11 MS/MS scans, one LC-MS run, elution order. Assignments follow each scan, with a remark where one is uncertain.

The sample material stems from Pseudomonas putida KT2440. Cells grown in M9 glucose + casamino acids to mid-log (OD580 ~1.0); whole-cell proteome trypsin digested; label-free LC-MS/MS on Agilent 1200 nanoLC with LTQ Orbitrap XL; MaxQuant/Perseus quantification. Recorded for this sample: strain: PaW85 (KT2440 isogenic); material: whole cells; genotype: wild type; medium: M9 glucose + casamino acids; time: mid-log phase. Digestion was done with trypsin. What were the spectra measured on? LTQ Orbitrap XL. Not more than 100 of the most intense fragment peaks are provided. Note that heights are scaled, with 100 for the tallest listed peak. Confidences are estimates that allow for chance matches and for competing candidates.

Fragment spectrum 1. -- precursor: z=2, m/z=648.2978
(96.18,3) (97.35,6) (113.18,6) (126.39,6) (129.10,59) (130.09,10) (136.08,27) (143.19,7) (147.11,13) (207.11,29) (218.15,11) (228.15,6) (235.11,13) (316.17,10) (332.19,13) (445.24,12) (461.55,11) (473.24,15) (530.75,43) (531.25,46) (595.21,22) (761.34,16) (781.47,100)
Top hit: YADGKGDAAN(+0.98)NAK, 0.80
Peak annotations: 129.10 = y1-H2O, 531.25 = y11²⁺, 207.11 = a2, 136.08 = imm Y, 761.34 = y8, 235.11 = b2, 147.11 = y1, 332.19 = y3, 218.15 = y2, 130.09 = y1-NH3

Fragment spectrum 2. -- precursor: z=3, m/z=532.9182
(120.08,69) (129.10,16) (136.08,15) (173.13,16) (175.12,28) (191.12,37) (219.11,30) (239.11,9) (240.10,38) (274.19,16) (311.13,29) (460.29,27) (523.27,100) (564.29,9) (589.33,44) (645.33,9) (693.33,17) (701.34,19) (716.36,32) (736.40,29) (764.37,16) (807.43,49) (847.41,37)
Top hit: VRC(+57.02)VGEMAENQFR via the M+1 peak, 0.90
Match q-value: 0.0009
Source protein: DNA-directed RNA polymerase subunit beta (rpoB, Q88QP2)
Position in protein: 458-470
Order taken from the database: V1-E6, N10-F12
Peak annotations: 120.08 = b2-NH3²⁺, 175.12 = y1, 701.34 = b6, 693.33 = y5, 764.37 = y6, 564.29 = y4

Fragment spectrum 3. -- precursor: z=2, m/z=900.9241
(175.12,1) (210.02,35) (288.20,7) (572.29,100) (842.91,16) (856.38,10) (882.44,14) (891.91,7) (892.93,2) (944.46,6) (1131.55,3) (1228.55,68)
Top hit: DRNQNLDVTGDPWGGR via the M+1 peak, 0.90
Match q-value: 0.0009
Order taken from the database: R2-D7, V8-D11, P12-G15
Peak annotations: 572.29 = y5, 1228.55 = b11, 842.91 = y15²⁺, 856.38 = b7, 891.91 = parent-NH3²⁺, 944.46 = y9, 175.12 = y1

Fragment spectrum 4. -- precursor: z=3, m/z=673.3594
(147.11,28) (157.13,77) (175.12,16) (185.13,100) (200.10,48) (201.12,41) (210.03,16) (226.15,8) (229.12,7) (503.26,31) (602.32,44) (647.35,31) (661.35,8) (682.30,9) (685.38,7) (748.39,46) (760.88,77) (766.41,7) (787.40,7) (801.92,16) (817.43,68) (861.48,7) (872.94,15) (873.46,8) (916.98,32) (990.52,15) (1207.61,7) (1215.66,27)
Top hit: LAAQLAELEAMKSSGELQK via the M+1 peak, 0.85
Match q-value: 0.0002
Source protein: Transcriptional regulator MvaT, P16 subunit (PP_2947, Q88IQ2)
Position in protein: 16-34
Order taken from the database: L1-A2, A3-Q4, A6-L8, E9-K12, S14-Q18
Peak annotations: 185.13 = b2, 760.88 = y14²⁺, 157.13 = a2, 817.43 = y15²⁺, 200.10 = int(AQ), 748.39 = y7, 916.98 = y17²⁺, 147.11 = y1, 872.94 = y16-NH3²⁺, 661.35 = y6, 1207.61 = y11

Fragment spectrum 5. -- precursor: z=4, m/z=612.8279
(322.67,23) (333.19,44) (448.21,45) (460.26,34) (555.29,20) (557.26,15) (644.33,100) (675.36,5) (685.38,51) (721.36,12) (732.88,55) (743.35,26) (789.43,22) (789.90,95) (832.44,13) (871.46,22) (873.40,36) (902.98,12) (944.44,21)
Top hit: RFGVPAGWLDADRHILPVN(+0.98)GTR, 0.90
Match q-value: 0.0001
Source protein: N-succinyl-L,L-diaminopimelate aminotransferase alternative (dapC, Q88MI3)
Position in protein: 81-102
Order taken from the database: R1-V4, P5-G7, A11-R13, P17-V18, G20-R22
Peak annotations: 644.33 = y6, 789.90 = b14²⁺, 732.88 = y13²⁺, 685.38 = b7, 448.21 = y4, 333.19 = y3, 460.26 = b4, 322.67 = y6²⁺, 789.43 = y14²⁺, 871.46 = b8, 902.98 = b16²⁺, 721.36 = b13²⁺, 675.36 = y12²⁺

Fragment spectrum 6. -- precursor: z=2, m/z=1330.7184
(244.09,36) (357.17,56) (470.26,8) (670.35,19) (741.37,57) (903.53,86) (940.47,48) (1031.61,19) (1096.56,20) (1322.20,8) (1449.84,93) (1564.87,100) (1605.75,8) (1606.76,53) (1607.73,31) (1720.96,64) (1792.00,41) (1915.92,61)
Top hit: DQIIEAAQAGVN(+0.98)GYVVKPFTAQVLK, 0.90
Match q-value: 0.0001
Source protein: Response regulator for chemotactic signal transduction (cheY, Q88EW2)
Position in protein: 88-112
Order taken from the database: D1-Q2, E5-A7, G10-V11, G13-V16, P18-K25
Peak annotations: 1564.87 = y14, 1449.84 = y13, 903.53 = y8, 1720.96 = y16, 741.37 = b7, 357.17 = b3, 940.47 = b9, 1792.00 = y17, 244.09 = b2, 1096.56 = b11, 1031.61 = y9, 1322.20 = parent-NH3²⁺, 470.26 = b4

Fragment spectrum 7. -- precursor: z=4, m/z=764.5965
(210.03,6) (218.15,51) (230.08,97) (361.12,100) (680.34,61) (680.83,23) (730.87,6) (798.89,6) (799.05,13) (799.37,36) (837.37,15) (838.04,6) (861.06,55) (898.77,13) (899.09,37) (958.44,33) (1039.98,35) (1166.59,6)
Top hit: NDMLADMGKYGFDAC(+57.02)AQTSAKDFLADAK via the M+1 peak, 0.90
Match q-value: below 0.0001
Source protein: Mannose/glucose ABC transporter, glucose-binding periplasmic protein (gtsA, Q88P38)
Position in protein: 349-376
Order taken from the database: N1-D2, M7-K9, G11-D13, A14-Q17, T18-D26, A27-K28
Peak annotations: 361.12 = b3, 230.08 = b2, 861.06 = y24³⁺, 218.15 = y2, 899.09 = y25³⁺ M+1, 1039.98 = y19²⁺, 958.44 = y18²⁺, 837.37 = y23³⁺, 799.05 = y22³⁺, 898.77 = y25³⁺, 1166.59 = y11, 798.89 = y15²⁺

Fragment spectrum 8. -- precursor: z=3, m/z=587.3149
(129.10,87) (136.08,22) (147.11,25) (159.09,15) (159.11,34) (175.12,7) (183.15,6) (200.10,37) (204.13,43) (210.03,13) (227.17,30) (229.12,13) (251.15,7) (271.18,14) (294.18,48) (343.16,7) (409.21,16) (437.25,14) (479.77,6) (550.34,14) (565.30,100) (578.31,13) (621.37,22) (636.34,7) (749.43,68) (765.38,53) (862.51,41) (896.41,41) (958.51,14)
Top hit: SVLHIAQLMEQVDFK via the M+2 peak, 0.99
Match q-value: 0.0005
Source protein: Site-specific recombinase, resolvase family (PP_1116, Q88NT8)
Position in protein: 85-99
Order taken from the database: S1-H4, Q11-V12
Peak annotations: 129.10 = y1-H2O, 749.43 = b7, 765.38 = y6, 294.18 = y2, 862.51 = b8, 896.41 = y7, 200.10 = int(AQ), 159.11 = a2, 147.11 = y1, 621.37 = b6, 409.21 = y3, 550.34 = b5, 437.25 = b4, 251.15 = int(LH), 636.34 = y5, 343.16 = int(QVD)

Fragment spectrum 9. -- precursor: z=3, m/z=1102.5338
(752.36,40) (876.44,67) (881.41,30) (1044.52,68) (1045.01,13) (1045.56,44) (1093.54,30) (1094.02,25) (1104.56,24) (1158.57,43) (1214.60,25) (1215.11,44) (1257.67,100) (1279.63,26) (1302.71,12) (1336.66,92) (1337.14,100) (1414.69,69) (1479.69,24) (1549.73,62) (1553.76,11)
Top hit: SLFEGVDELEVGMQ(+0.98)FHASAPDGQMQIVTIR, 0.65 / SLFEGVDELEVGMQFHASAPDGQMQIVTIR via the M+1 peak, 0.10
Deamidation and a 13C precursor both add about 1 Da.
Peak annotations (first sequence): 1257.67 = y11, 1337.14 = y24²⁺, 1044.52 = y19²⁺, 1215.11 = y22²⁺, 1158.57 = y21²⁺, 1279.63 = y23²⁺, 1094.02 = y20²⁺, 1479.69 = y27²⁺

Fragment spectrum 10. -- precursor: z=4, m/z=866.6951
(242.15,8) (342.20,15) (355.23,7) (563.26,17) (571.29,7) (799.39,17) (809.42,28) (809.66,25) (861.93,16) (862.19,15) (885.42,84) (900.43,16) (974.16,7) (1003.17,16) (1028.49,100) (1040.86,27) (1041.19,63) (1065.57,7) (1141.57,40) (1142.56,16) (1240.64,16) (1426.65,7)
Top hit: DLLNSGAVKVDGAVVDKDFMFVLGATHVC(+57.02)QAGK via the M+2 peak, 0.60
Peak annotations: 1028.49 = y10, 1041.19 = y30³⁺ M+1, 1141.57 = y11, 1040.86 = y30³⁺, 563.26 = y5, 799.39 = y7, 1240.64 = b13, 900.43 = y8, 861.93 = parent-NH3⁴⁺, 342.20 = b3, 242.15 = int(LGA), 571.29 = y11²⁺

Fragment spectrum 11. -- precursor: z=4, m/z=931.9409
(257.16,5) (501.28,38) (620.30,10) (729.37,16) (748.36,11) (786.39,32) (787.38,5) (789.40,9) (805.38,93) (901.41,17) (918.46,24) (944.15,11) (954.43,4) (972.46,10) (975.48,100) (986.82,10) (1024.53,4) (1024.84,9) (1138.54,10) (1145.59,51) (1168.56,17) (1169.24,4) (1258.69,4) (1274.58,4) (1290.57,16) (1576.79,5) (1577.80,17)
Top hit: VC(+57.02)DSMVC(+57.02)YIGGHESVVSQIQSELGIGLGQTTADGR via the M+1 peak, 0.55
Peak annotations: 975.48 = y10, 805.38 = y8, 1145.59 = y12, 918.46 = y9, 729.37 = y15-NH3²⁺, 748.36 = y7, 620.30 = y6, 787.38 = y8-H2O, 1258.69 = y13